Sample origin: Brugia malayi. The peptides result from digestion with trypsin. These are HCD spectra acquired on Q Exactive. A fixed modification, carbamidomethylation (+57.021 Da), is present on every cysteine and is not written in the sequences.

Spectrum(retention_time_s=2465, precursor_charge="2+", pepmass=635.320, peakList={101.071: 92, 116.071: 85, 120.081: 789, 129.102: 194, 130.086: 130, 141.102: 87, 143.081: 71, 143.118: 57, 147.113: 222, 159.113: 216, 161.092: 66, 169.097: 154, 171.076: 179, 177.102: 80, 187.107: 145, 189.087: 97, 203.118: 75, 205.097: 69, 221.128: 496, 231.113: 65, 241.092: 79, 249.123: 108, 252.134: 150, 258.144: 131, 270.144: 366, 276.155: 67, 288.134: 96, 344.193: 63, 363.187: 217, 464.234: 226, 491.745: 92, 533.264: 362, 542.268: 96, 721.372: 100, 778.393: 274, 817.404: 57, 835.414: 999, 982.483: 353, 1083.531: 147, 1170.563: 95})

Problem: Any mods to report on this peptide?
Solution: No modifications to list.

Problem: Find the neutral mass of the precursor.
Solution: Multiplying (m/z − 1.00728) by 2 gives a neutral mass of 1268.625 Da.

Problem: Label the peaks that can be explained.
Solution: 120.081 = imm. F; 129.102 = y1-H2O; 130.086 = y1-NH3; 147.113 = y1; 159.113 = a2; 161.092 = int ST-CO; 169.097 = b2-H2O; 171.076 = int ST-H2O; 177.102 = int FG-CO; 187.107 = b2; 189.087 = int ST; 205.097 = int FG; 221.128 = int TF-CO; 231.113 = int TF-H2O; 249.123 = int TF; 258.144 = y2-H2O; 270.144 = b3-H2O; 276.155 = y2; 363.187 = y3; 464.234 = y4; 491.745 = y10++; 533.264 = y11-H2O++; 542.268 = y11++; 721.372 = y7; 778.393 = y8; 817.404 = y9-H2O; 835.414 = y9; 982.483 = y10; 1083.531 = y11; 1170.563 = y12

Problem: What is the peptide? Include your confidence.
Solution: VSTFGGSGLTSEK
Certainty: near certain

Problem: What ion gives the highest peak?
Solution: m/z 835.414 = y9; the last 9 residues (GGSGLTSEK), charge 1+.

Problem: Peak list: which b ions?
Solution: b2.

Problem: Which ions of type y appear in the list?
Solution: y1, y2, y3, y4, y7, y8, y9, y10, y11 and y12.

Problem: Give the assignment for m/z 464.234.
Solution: The peak at m/z 464.234 is assigned to y4, which represents the last 4 residues (TSEK), charge 1+.